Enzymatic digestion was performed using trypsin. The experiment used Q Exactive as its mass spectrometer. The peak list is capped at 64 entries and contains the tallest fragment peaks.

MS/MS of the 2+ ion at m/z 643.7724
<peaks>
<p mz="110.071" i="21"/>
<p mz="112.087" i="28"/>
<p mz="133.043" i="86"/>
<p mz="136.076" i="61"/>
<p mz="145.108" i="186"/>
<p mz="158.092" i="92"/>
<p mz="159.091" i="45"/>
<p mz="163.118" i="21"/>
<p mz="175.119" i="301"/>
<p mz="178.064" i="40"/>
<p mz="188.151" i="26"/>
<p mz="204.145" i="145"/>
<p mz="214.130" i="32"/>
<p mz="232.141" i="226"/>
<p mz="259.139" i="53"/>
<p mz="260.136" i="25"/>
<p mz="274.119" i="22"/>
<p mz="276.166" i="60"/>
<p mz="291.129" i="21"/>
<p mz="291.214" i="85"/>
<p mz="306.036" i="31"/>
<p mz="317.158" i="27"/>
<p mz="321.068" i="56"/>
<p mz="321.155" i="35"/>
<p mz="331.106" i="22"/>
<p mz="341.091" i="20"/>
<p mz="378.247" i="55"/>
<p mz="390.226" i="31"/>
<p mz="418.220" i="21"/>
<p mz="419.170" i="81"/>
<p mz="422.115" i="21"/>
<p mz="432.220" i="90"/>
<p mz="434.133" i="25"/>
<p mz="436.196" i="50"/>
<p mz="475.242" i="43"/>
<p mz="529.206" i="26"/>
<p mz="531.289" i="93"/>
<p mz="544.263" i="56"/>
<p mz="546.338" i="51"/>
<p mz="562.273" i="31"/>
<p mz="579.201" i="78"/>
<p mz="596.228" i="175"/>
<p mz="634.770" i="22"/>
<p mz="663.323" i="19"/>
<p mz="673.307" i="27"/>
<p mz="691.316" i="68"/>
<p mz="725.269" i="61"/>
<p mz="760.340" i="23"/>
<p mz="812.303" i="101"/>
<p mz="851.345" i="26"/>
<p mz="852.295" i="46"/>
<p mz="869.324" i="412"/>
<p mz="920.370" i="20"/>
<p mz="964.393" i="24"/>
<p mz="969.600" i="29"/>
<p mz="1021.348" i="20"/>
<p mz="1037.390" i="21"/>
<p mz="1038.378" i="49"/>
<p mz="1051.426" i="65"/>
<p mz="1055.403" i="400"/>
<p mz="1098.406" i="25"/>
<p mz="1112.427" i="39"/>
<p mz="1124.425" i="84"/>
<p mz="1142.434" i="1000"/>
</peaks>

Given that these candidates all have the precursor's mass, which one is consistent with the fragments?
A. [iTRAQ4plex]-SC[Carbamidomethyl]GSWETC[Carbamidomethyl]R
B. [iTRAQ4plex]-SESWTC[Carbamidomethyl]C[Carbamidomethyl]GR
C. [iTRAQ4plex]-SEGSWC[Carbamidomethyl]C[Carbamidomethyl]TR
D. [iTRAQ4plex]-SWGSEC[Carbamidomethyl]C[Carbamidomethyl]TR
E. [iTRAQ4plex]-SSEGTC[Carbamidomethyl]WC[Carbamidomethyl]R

Pick D, [iTRAQ4plex]-SWGSEC[Carbamidomethyl]C[Carbamidomethyl]TR.

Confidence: 99%
Peaks accounted for: 869.324: y7+; 1055.403: y8+; 175.119: y1+; 232.141: b1+; 145.108: cleaved tag; 596.228: y4+; 204.145: a1+; 812.303: y6+; 158.092: y1-NH3+; 133.043: immonium C(cam); 419.170: y3-NH3+; 579.201: y4-NH3+; 691.316: b5+; 725.269: y5+; 276.166: y2+; 321.068: int. C[Carbamidomethyl]C[Carbamidomethyl]; 544.263: b4-H2O+; 259.139: y2-NH3+; 436.196: y3+; 1038.378: y8-NH3+; 852.295: y7-NH3+; 159.091: immonium W; 475.242: b3+; 1112.427: b8+; 390.226: a2+; 562.273: b4+; 112.087: immonium R-NH3; 673.307: b5-H2O+; 851.345: b6+; 434.133: int. GSEC[Carbamidomethyl]; 634.770: precursor-H2O++; 418.220: b2+; 422.115: int. C[Carbamidomethyl]C[Carbamidomethyl]T; 1037.390: y8-H2O+; 663.323: a5+